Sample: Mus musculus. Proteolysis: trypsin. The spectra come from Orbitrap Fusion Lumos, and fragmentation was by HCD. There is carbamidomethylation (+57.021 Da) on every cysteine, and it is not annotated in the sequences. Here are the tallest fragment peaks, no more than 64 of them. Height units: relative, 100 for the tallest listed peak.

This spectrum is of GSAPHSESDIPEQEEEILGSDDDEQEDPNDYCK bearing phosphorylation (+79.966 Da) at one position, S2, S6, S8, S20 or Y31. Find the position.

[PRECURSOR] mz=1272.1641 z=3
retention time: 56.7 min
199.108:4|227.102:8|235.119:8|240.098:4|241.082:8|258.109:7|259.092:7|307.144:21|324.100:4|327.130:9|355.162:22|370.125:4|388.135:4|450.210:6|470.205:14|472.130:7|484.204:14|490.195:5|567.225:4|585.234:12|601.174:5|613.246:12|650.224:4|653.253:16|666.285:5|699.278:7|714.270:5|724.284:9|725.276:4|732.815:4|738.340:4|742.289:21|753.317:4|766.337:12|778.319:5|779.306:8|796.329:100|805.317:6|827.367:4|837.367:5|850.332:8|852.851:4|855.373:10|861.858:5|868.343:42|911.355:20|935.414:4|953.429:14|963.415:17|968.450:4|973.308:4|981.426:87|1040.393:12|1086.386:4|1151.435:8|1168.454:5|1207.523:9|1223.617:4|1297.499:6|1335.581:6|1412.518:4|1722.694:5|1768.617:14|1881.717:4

Ion(s) y3 at 470.205, y6 at 796.329 and y7 at 911.355: match for S20, no match for Y31. b9 at 868.343, b10 at 981.426 and b12 at 1207.523 can be explained by S20 but not by S8. Ion evidence (b9 at 868.343, b10 at 981.426 and b12 at 1207.523) fits S20, not S6. site: S20 | peptide: GSAPHSESDIPEQEEEILGS[Phospho]DDDEQEDPNDYCK.

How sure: 0.99
Peak annotations:
int. PE-CO: 199.108
int. PE: 227.102
int. PH: 235.119
int. EQ-H2O: 240.098
int. EE-H2O: 241.082
int. EQ: 258.109
int. EE: 259.092
y2: 307.144
int. YC: 324.100
int. DPN: 327.130
int. PEQ: 355.162
int. EEE-H2O: 370.125
int. EEE: 388.135
b5: 450.210
y3: 470.205
int. PEQE: 484.204
int. PNDY: 490.195
y4-H2O: 567.225
y4: 585.234
int. PEQEE: 613.246
int. PNDYC: 650.224
int. PHSESD: 653.253
b7: 666.285
y5: 699.278
b14^2: 732.815
int. PEQEEE: 742.289
b8: 753.317
y6-H2O: 778.319
y6-NH3: 779.306
y6: 796.329
b9-H2O: 850.332
b16-H2O^2: 852.851
b16^2: 861.858
b9: 868.343
y7: 911.355
a10: 953.429
b10-H2O: 963.415
b10: 981.426
y8: 1040.393
y9-NH3: 1151.435
y9: 1168.454
b12: 1207.523
y10: 1297.499
b13: 1335.581
y11: 1412.518
b16: 1722.694
y15-H3PO4: 1768.617
y16-H3PO4: 1881.717